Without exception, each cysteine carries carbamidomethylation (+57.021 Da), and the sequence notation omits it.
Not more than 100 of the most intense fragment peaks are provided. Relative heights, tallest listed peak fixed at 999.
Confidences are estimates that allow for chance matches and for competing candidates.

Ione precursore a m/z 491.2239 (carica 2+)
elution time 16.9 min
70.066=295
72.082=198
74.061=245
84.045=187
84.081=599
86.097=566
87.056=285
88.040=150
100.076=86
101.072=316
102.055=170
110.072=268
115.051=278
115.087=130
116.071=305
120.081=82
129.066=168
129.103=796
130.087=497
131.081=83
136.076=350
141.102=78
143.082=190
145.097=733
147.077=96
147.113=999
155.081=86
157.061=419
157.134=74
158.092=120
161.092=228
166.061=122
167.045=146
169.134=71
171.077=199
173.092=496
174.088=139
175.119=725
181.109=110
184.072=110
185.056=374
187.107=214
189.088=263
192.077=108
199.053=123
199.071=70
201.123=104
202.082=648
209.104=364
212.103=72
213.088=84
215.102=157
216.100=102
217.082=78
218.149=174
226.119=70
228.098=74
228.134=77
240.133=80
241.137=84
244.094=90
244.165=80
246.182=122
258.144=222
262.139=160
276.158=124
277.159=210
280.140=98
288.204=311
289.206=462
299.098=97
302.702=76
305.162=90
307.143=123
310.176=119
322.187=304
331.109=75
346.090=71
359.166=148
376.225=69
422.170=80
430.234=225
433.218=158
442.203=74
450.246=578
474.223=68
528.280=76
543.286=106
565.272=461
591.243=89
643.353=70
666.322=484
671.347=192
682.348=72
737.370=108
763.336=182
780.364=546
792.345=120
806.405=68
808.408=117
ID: SNNTDQFR - 0.99
Mods: none; Monoisotopic mass: 980.4312 Da; Matched intensity: 29%; Backbone bonds with an ion: 6 of 7; From protein: Isoform a of ABC transporter ced-7 (ced-7, P34358-2); Location: 972-979; Species: Caenorhabditis elegans; Measured neutral mass: 980.433 Da
Fragment assignments:
imm. T	74.061
imm. Q-NH3	84.045
imm. N	87.056
imm. D	88.040
imm. Q	101.072
imm. F	120.081
y1-NH3	158.092
a2	174.088
y1	175.119
b2-H2O	184.072
b2-NH3	185.056
b2	202.082
b3-NH3	299.098
y2-NH3	305.162
y2	322.187
y3-NH3	433.218
y3	450.246
y4	565.272
y5	666.322
y6-NH3	763.336
y6	780.364

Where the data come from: Species listed for the study: Caenorhabditis elegans and Homo sapiens. Enzyme: trypsin. Tandem mass spectra were obtained on Q Exactive HF by means of HCD fragmentation.